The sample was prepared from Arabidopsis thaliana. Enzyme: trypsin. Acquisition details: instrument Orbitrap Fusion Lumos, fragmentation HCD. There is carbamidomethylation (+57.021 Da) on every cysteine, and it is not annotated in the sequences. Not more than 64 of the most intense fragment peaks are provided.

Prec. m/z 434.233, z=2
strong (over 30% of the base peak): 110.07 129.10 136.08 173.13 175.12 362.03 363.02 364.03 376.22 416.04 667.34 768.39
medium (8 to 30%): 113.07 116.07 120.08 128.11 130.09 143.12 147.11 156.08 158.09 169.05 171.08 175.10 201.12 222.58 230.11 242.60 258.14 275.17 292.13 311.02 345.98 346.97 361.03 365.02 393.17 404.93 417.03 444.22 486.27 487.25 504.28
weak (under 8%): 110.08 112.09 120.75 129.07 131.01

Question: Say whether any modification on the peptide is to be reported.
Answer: Modifications to report: none.

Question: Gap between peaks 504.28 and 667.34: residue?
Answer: A residue mass of 163.06, that of tyrosine (Y), matches the observed gap of 163.06.

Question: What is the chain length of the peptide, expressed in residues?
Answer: It contains 7 residues.

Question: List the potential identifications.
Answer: VTYQTQK (near certain, 99%)

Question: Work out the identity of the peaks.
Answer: 147.11 y1+; 275.17 y2+; 376.22 y3+; 504.28 y4+; 667.34 y5+; 768.39 y6+; 201.12 b2+; 129.10 y1-H2O+; 130.09 y1-NH3+; 258.14 y2-NH3+; 486.27 y4-H2O+; 487.25 y4-NH3+; 173.13 a2+; 136.08 immonium Y

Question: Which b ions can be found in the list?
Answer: b2.

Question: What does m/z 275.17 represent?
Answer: Ion: y2+. m/z: 275.17. Corresponds to the last 2 residues (QK), charge 1+.

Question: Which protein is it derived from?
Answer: Uncharacterized protein F15G16.80 (F15G16.80, Q9M369), residues 445 to 451; number of other genes with the same peptide: 4.